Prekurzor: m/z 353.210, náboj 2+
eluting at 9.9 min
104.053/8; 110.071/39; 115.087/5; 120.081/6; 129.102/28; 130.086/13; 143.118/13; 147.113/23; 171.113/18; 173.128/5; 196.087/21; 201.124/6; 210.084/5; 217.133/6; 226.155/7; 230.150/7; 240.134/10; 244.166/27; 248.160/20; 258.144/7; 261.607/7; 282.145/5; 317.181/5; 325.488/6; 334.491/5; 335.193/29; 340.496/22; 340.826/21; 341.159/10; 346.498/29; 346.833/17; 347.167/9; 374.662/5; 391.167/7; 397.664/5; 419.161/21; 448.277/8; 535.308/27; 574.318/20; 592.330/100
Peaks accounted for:
mz,ion
129.102,y1-18
130.086,y1-17
143.118,a2
147.113,y1
171.113,b2
173.128,internal SL-28
201.124,internal SL
230.150,a3
240.134,b3-18
248.160,y2
258.144,b3
317.181,y3-18
335.193,y3
448.277,y4
535.308,y5
574.318,y6-18
592.330,y6
Peptide call: LGSLSTK
Confidence: secure
Not ruled out: none found
Modifications: none; Calculated monoisotopic mass: 704.4069 Da; Explained intensity: 54%; From protein: Perilipin-2 (PLIN2, Q99541); Residues: 220-226; Measured neutral mass: 704.405 Da

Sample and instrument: The material is from Homo sapiens. Metaproteomes of ancient human teeth from historic sites were characterised by shotgun proteomics to identify human and microbial proteins and their origins. Several teeth were each analysed as multiple sub-samples, using an iterative database search strategy. Digestion of the proteins employed trypsin. Instrument of acquisition: Orbitrap Exploris 480.